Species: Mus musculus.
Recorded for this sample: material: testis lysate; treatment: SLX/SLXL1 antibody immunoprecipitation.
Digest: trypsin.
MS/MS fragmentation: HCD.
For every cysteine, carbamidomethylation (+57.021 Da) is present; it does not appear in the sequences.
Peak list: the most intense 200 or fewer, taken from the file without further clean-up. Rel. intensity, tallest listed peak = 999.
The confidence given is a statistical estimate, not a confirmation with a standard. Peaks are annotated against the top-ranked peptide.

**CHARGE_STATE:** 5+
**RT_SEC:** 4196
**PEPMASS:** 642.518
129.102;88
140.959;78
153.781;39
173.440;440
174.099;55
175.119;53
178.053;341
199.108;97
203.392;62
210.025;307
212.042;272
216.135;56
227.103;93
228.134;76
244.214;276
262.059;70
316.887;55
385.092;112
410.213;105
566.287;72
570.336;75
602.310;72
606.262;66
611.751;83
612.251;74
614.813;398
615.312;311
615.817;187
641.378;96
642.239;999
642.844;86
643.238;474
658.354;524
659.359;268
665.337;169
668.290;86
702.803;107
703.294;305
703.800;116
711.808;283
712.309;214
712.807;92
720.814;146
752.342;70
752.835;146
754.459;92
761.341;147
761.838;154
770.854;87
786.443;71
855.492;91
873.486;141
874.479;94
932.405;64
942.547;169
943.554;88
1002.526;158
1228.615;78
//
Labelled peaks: y1 (175.12), internal TP (199.11), internal SK (216.14), internal PE (227.10), internal LN (228.13), y11(3+) (410.21), y10(2+) (566.29), b11-H2O(2+) (611.75), b11-H2O(2+) iso1 (612.25), y11(2+) (614.81), y11(2+) iso1 (615.31), y11(2+) iso2 (615.82), y6 (658.35), y6 iso1 (659.36), y12(2+) (665.34), b12-H2O(2+) (668.29), b13-H2O(2+) (711.81), b13-H2O(2+) iso1 (712.31), b13-H2O(2+) iso2 (712.81), b13(2+) (720.81), b14-H2O(2+) (761.34), b14-NH3(2+) (761.84), y7 (786.44), y8 (873.49), y9 (1002.53), y11 (1228.62)
Candidates, best first:
* QTHSCVSEHSSISVLNITPEESKPSEVAR [high]
Elemental formula: C133H218N40O50S; Theoretical neutral mass: 3207.5466 Da; Residues the ladder does not order: Q1-S13, V14-I17, P24-A28